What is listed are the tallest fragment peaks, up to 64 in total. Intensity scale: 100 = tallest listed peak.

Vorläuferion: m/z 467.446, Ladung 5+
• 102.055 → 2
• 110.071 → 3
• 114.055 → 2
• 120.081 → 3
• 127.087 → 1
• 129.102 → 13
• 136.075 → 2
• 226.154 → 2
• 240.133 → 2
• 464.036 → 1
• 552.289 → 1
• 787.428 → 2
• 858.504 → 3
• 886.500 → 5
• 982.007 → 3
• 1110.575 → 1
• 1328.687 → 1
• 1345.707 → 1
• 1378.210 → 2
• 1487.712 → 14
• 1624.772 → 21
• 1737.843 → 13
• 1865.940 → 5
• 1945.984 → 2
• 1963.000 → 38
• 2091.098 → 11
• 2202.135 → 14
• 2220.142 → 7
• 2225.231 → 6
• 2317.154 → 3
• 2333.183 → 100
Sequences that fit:
1. [Acetyl]-AEKPKLHYFNARGRMESTR (90%)
Mods: acetylation on the N-terminus | Calculated monoisotopic mass: 2332.1859 Da | Backbone bonds with an ion: 7 of 18 | Source protein: Glutathione S-transferase A1 (GSTA1, P08263) | Protein's organism: Homo sapiens | Neutral mass: 2332.194 Da | Order taken from the database: Y8-R19
Labelled peaks: 102.055 imm E | 110.071 imm H | 114.055 b1 | 120.081 imm F | 136.075 imm Y | 226.154 internal KP | 464.036 p-17^5 | 982.007 y16^2 | 1110.575 y18^2 | 1487.712 y12 | 1624.772 y13 | 1737.843 y14 | 1865.940 y15 | 1945.984 y16-17 | 1963.000 y16 | 2091.098 y17 | 2202.135 y18-18 | 2220.142 y18 | 2333.183 p

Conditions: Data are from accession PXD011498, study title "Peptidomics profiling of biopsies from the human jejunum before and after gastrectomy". This one is from Homo sapiens. The samples were not digested with a protease. Data acquired on Q Exactive.